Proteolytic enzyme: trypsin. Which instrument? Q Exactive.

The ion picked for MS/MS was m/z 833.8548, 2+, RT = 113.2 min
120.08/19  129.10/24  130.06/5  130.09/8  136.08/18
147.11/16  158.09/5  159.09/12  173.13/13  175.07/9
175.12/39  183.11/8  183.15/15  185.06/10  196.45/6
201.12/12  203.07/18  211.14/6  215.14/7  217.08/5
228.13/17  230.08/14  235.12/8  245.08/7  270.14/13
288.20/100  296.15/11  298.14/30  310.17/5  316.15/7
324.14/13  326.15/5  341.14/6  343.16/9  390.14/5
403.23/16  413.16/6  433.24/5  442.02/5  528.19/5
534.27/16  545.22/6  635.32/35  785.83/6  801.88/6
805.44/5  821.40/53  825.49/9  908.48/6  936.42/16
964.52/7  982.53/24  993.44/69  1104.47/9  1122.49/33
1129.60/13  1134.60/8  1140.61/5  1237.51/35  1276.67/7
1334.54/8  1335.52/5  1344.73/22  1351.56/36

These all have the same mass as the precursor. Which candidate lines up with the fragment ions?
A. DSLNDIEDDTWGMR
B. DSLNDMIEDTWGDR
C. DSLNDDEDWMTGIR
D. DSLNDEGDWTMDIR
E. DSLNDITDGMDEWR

Answer: D (DSLNDEGDWTMDIR).

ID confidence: 99%
Peak assignments: y1 175.12, y2 288.20, y3 403.23, y4 534.27, y5 635.32, y6 821.40, y7 936.42, y8 993.44, y9 1122.49, y10 1237.51, y11 1351.56, b2 203.07, b3 316.15, b5 545.22, y1-NH3 158.09, y9-H2O 1104.47, y11-NH3 1334.54, b2-H2O 185.06, b3-H2O 298.14, b4-NH3 413.16, b5-NH3 528.19, a2 175.07, int(SL-CO) 173.13, int(SL-H2O) 183.11, int(SL) 201.12, int(DE-CO) 217.08, int(LN) 228.13, int(ND) 230.08, int(DE) 245.08, int(LND) 343.16, imm(W) 159.09